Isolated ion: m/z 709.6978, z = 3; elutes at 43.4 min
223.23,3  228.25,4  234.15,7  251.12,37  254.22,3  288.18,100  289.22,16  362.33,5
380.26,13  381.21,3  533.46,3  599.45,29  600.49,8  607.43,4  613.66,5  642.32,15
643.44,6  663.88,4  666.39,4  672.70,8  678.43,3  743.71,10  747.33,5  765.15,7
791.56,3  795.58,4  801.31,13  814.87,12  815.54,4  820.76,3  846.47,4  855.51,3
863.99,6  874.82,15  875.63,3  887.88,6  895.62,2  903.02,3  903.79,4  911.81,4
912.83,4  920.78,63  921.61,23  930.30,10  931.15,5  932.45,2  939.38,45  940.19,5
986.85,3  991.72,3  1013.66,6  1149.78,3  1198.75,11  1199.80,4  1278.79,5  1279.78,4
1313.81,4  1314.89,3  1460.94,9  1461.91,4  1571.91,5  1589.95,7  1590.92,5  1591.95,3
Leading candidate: LHEFDGKTRLESDVPDLR (0.99)
PTMs: none; Elemental formula: C92H147N27O31; Mass error: -1.9 ppm; Matched intensity: 62%; Cleavages seen: 8 of 17
Peak assignments:
ion	m/z
a2	223.23
b2	251.12
y2	288.18
b3	380.26
b3 M+1	381.21
y5 or b10++	599.45
b5	642.32
b5 M+1	643.44
b11++	663.88
y13++	743.71
b13++	765.15
y7	801.31
b14++	814.87
y15++	874.82
b16++	920.78
y8	930.30
y8 M+1	931.15
y16++	939.38

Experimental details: Material from Ovis aries was analysed. For digestion, trypsin was used. Run on LTQ Orbitrap Velos. Fragment m/z values are accurate only to about 0.5.